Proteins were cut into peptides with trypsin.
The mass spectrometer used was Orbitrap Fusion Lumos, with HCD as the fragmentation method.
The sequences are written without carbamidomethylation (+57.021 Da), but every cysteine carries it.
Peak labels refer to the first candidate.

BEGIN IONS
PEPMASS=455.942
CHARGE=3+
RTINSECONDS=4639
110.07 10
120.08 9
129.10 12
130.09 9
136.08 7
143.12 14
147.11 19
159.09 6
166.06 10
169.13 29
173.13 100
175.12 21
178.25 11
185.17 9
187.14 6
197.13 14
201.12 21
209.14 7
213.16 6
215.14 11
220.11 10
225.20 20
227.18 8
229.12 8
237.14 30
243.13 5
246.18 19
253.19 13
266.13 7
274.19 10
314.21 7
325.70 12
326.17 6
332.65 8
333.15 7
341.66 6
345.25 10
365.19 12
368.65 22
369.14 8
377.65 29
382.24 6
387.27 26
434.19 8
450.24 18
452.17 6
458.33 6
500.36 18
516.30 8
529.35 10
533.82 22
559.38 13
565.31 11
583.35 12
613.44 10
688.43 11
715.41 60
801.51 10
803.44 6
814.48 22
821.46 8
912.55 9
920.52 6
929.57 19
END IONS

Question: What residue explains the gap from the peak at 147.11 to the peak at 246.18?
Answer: The two peaks differ by 99.07; this matches valine (V), residue mass 99.07.

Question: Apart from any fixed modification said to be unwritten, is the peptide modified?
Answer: None.

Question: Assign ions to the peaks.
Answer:
  110.07 imm H
  129.10 y1-H2O
  130.09 y1-NH3
  147.11 y1
  173.13 y3++
  201.12 b2
  246.18 y2
  314.21 internal TLV
  345.25 y3
  365.19 internal VHQ
  533.82 y9++
  559.38 y5
  565.31 b5
  583.35 y10++
  688.43 y6
  801.51 y7
  912.55 y8-NH3
  929.57 y8

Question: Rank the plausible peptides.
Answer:
  SLVHQIETLVVK - very strong

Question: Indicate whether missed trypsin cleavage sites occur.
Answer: Missed sites: 0.

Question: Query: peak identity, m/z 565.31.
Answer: The peak at m/z 565.31 comes from b5, that is, the first 5 residues (SLVHQ), charge 1+.

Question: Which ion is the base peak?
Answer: The ion observed at m/z 173.13 is y3++. It represents the last 3 residues (VVK), charge 2+.